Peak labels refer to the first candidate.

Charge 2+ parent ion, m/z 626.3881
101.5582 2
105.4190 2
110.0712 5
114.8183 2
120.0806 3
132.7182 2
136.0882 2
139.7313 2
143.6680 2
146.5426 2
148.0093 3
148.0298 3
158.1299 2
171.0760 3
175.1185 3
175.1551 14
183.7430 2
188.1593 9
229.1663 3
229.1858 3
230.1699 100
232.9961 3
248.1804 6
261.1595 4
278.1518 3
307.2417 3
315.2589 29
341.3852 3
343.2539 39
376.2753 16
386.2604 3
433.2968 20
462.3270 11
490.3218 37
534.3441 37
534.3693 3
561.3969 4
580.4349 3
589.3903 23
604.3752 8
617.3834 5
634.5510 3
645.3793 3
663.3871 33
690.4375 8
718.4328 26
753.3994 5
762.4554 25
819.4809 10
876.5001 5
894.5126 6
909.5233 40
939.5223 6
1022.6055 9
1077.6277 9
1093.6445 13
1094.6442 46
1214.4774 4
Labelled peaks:
| m/z | ion |
|---|---|
| 230.1699 | tag ion |
| 909.5233 | y6 |
| 343.2539 | b1 |
| 490.3218 | b2 |
| 534.3441 | y3 |
| 663.3871 | y4 |
| 315.2589 | a1 |
| 718.4328 | b4 |
| 762.4554 | y5 |
| 589.3903 | b3 |
| 433.2968 | y2 |
| 376.2753 | y1 |
| 462.3270 | a2 |
| 819.4809 | b5 |
| 690.4375 | a4 |
| 876.5001 | b6 |
| 617.3834 | prec-H2O++ |
| 561.3969 | a3 |
| 645.3793 | y4-H2O |
| 120.0806 | immonium F |
Likeliest peptide: (+229.16)-LFVETGK(+229.16) (near certain, 99%)
Modifications: a TMT 6/10/11-plex tag on the N-terminus and a TMT 6/10/11-plex tag on K7; Elemental formula: C53[13C]8H100N10[15N]2O15; Calculated mass: 1250.7640 Da; Mass error: -1.9 ppm; Explained intensity: 70%; Protein's organism: Mus musculus

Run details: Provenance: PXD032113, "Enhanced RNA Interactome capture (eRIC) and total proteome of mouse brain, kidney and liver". The sample analysed here came from Mus musculus. Experimental condition: strain: C57BL/6J; genotype: wild type. The protease used was trypsin. Data acquired on Orbitrap Fusion Lumos.